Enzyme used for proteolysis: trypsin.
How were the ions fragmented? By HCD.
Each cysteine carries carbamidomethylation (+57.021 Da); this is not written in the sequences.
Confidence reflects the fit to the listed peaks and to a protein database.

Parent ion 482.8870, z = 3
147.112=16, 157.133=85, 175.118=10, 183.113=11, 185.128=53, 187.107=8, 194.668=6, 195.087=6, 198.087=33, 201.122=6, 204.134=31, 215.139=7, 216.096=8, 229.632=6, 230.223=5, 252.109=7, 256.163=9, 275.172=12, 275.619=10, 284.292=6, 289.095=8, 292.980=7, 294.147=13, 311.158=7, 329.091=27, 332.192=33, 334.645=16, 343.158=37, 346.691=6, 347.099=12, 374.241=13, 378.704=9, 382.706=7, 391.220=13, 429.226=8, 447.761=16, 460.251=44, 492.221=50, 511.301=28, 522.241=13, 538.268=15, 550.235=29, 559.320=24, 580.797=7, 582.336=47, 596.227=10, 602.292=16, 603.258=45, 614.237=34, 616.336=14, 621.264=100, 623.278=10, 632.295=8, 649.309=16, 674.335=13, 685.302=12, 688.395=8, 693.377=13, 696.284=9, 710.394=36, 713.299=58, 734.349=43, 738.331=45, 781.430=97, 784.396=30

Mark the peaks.
147.112 y1 +K, 204.134 y2 +G, 275.172 y3 +A, 332.192 y4 +G, 492.221 y5 +C, 621.264 y6 +E, 734.349 y7 +I, 614.237 b6, 713.299 b7 +V, 187.107 y2-NH3, 603.258 y6-H2O, 198.087 b3-CH4SO, 550.235 b6-CH4SO, 596.227 b6-H2O, 685.302 a7, 289.095 CGA internal, 329.091 ECG-H2O internal, 347.099 ECG internal

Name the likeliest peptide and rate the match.
GM[Oxidation]GHSQVIECGAGK
Match probability: 99%
Another precursor seems to contribute: ALAQAHNLK, charge 2, m/z 483.28; its peaks: 185.128 b2, 256.163 b3, 374.241 y3, 511.301 y4, 582.336 y5, 710.394 y6, 781.430 y7